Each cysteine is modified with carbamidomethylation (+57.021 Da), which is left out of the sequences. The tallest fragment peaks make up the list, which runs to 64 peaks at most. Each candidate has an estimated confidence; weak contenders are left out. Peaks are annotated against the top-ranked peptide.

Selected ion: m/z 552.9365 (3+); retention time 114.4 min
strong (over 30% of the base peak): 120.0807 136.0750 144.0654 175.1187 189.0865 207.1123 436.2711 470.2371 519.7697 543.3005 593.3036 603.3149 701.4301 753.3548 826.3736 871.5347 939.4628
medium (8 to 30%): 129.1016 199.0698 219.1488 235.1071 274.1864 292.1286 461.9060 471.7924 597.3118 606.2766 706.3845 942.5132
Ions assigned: 175.1187 (y1 +R) | 274.1864 (y2 +V) | 597.3118 (y5 +HGE) | 826.3736 (y7 +ND) | 939.4628 (y8 +I) | 470.2371 (y8++) | 519.7697 (y9++ +V) | 593.3036 (y10++ +F) | 461.9060 (y12+++ +PT) | 199.0698 (b2-H2O) | 189.0865 (a2) | 120.0807 (immonium F)
Top hit: DTGPTFVINDHGEVR
Posterior probability: 99%
Chemical formula: C71H109N21O25
Calculated monoisotopic mass: 1655.7903 Da
Matched intensity: 45%
Organism: Pseudomonas putida
Observed mass: 1655.788 Da

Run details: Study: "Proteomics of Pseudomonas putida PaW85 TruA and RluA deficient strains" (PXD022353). Taxonomy: Pseudomonas putida KT2440. The sample: strain: PaW85 (KT2440 isogenic); material: whole cells; genotype: rluA deletion; medium: M9 glucose + casamino acids; time: mid-log phase. The protease here was trypsin. Tandem mass spectra were obtained on LTQ Orbitrap XL.